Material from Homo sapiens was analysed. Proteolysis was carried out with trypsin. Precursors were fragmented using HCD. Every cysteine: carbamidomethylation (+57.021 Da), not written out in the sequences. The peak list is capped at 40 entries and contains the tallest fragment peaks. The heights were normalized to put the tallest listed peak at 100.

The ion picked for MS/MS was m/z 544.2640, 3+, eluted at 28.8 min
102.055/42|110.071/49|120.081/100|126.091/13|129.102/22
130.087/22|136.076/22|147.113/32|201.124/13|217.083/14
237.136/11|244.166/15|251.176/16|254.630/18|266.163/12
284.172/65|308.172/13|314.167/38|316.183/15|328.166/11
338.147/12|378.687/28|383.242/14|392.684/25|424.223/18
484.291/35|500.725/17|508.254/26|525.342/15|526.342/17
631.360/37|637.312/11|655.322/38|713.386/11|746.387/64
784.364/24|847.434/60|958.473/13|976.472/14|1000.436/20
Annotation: {"102.055": "Imm-E", "110.071": "Imm-H", "120.081": "Imm-F", "129.102": "y1-H2O", "130.087": "y1-NH3", "147.113": "y1", "201.124": "internal TV", "217.083": "internal TD", "237.136": "internal VH", "254.630": "b4^2+", "266.163": "y2-H2O", "284.172": "y2", "308.172": "b2", "316.183": "y5^2+", "328.166": "b5^2+", "338.147": "internal HEA", "383.242": "y3", "392.684": "b6^2+", "424.223": "y7^2+", "484.291": "y4", "500.725": "b8^2+", "508.254": "b4", "631.360": "y5", "637.312": "b5-H2O", "655.322": "b5", "746.387": "y6", "784.364": "b6", "847.434": "y7", "958.473": "y8-H2O", "976.472": "y8", "1000.436": "b8"}
Peptide call: (+42.01)-KHEAFETDFTVHK, probability 99%
Calculated mass: 1629.7787 Da | Mass error: -5.2 ppm | Organism: Homo sapiens